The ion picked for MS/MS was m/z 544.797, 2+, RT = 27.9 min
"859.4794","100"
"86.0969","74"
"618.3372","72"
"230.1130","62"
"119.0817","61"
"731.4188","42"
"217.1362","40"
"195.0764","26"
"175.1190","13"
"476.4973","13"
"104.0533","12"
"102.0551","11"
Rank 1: TQQIGC(cam)LLR (very high)
Theoretical neutral mass: 1087.5808 Da
Matched intensity: 69%
Bond coverage: 4 of 8
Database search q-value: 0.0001
Protein: AP-2 complex subunit alpha (NEZAVI_LOCUS3715, A0A9P0EAN5)
Identified fragments: y1 at 175.1190; y5 at 618.3372; y6 at 731.4188; y7 at 859.4794; b2 at 230.1130; imm. L/I at 86.0969

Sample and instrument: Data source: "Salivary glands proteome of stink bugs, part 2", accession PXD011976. Biological source: Nezara viridula. The sample: material: salivary glands; sex and stage: mature female; extract: soluble protein extract, trypsin digest. Digestion of the proteins employed trypsin. Recorded on Q Exactive Plus.